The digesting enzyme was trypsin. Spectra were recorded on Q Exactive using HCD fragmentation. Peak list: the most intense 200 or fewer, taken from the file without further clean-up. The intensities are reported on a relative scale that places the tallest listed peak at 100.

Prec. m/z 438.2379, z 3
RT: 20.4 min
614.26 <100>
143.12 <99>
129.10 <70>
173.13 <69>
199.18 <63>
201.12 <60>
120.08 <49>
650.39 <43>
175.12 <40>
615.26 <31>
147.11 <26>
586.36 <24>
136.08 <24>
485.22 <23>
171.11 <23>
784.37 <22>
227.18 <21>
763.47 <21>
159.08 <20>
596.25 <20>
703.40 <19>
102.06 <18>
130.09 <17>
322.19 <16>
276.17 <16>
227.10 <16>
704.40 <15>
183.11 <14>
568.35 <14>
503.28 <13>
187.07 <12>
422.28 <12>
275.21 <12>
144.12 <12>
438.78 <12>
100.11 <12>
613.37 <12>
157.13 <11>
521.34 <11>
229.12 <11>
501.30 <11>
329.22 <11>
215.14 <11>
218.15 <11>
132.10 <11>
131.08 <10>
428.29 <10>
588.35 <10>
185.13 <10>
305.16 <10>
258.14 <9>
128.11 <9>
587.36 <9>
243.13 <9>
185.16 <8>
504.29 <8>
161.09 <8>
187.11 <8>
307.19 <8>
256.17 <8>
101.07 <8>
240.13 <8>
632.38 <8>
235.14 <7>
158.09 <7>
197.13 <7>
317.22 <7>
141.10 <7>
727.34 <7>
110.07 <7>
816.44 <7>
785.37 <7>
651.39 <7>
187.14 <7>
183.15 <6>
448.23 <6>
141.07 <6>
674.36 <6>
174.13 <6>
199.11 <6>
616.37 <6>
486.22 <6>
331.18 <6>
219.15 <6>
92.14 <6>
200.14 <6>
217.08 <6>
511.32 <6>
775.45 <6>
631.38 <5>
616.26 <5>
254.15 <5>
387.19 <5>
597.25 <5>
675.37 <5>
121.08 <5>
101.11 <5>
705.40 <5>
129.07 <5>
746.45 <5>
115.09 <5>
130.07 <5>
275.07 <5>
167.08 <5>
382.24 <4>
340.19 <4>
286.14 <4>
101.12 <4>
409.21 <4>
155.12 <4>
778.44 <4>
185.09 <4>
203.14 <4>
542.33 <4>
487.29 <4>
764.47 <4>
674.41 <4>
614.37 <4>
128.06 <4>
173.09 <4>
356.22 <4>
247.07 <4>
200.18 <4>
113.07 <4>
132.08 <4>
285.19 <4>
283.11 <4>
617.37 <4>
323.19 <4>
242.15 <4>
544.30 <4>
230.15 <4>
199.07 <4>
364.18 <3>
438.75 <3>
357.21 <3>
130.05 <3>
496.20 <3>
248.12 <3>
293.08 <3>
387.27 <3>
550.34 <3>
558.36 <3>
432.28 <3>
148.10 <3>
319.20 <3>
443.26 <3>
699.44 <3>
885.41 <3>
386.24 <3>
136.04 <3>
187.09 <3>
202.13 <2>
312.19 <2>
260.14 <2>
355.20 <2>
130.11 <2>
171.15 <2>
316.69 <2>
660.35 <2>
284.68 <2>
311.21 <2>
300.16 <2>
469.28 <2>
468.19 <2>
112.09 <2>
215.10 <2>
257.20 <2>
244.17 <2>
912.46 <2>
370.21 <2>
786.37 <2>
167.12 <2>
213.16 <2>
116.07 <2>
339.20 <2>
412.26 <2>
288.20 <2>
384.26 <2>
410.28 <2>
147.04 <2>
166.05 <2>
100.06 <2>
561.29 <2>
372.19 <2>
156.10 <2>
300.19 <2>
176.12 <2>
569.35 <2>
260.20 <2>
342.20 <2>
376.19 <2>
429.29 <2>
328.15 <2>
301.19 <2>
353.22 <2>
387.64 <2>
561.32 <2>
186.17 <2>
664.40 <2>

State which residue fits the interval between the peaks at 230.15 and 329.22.
A difference of 99.07 is observed; it matches valine (V), residue mass 99.07.

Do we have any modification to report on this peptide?
Yes, this peptide has dioxidation on M9.

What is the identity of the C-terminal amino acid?
That is arginine (R).

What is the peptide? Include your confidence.
1. KTVVTGIEM[Dioxidation]FR [90%]

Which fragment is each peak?
- a1+, 101.11
- imm E, 102.06
- imm R-NH3, 112.09
- imm F, 120.08
- imm F isotope, 121.08
- y1-NH3+, 158.09
- y1+, 175.12
- y1+ isotope, 176.12
- b2+, 230.15
- VTG-H2O internal, 240.13
- b5-H2O++, 256.17
- VTG internal, 258.14
- b6-H2O++, 284.68
- GIE internal, 300.16
- TVV internal, 300.19
- y2-NH3+, 305.16
- b3-H2O+, 311.21
- b3-NH3+, 312.19
- y2+, 322.19
- y2+ isotope, 323.19
- b3+, 329.22
- VVTG internal, 357.21
- y5++, 364.18
- b4-H2O+, 410.28
- b4+, 428.29
- b4+ isotope, 429.29
- y3-NH3+, 468.19
- y3+, 485.22
- y3+ isotope, 486.22
- b5-H2O+, 511.32
- a6+, 558.36
- b10-NH3++, 561.29
- b6-H2O+, 568.35
- b6-H2O+ isotope, 569.35
- b6+, 586.36
- b6+ isotope, 587.36
- y4-H2O+, 596.25
- y4-H2O+ isotope, 597.25
- y4+, 614.26
- y4+ isotope, 615.26
- y4+ 2nd isotope, 616.26
- b7+, 699.44
- y5+, 727.34
- y6+, 784.37
- y6+ isotope, 785.37
- y7+, 885.41

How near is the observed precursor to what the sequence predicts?
Calc. m/z 438.2358, error +4.7 ppm.

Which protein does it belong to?
Elongation factor Tu (tuf, A3DJ00, Acetivibrio thermocellus), residues 259 to 269; the same sequence is also encoded elsewhere (other genes: 1).